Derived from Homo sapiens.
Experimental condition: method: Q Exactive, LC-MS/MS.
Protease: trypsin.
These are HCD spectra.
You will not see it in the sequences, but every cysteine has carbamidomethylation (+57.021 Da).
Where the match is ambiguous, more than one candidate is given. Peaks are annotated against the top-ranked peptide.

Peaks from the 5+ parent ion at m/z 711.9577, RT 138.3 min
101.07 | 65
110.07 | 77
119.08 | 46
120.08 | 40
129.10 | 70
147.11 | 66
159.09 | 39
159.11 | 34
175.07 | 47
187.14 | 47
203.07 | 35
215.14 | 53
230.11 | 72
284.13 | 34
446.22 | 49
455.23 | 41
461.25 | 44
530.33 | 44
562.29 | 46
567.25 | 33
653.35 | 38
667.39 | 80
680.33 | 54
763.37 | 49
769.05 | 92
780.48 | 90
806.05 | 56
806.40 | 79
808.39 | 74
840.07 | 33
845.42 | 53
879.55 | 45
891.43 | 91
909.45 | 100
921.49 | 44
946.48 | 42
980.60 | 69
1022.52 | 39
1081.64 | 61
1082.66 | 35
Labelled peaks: 101.07 is immonium Q, 110.07 is immonium H, 129.10 is y1-H2O, 147.11 is y1, 159.09 is immonium W, 175.07 is a2, 187.14 is TL-CO internal, 203.07 is b2, 215.14 is TL internal, 230.11 is QT internal, 284.13 is b5^2, 446.22 is b8-H2O^2, 455.23 is b8^2, 530.33 is y5, 562.29 is b10^2, 567.25 is b5, 667.39 is y6, 680.33 is b6, 769.05 is y21^3, 780.48 is y7, 808.39 is b7, 845.42 is y23^3, 879.55 is y8, 891.43 is b8-H2O, 909.45 is b8, 980.60 is y9, 1022.52 is b9, 1081.64 is y10
Candidates:
* DSVQHLQTLTQSGADQHEAWNQTTVIHLQAAK 0.90
PTMs: none
Precursor error: +0.5 ppm
Intensity explained: 76%
Bonds covered: 15 of 31
Species: Homo sapiens
Neutral mass: 3554.752 Da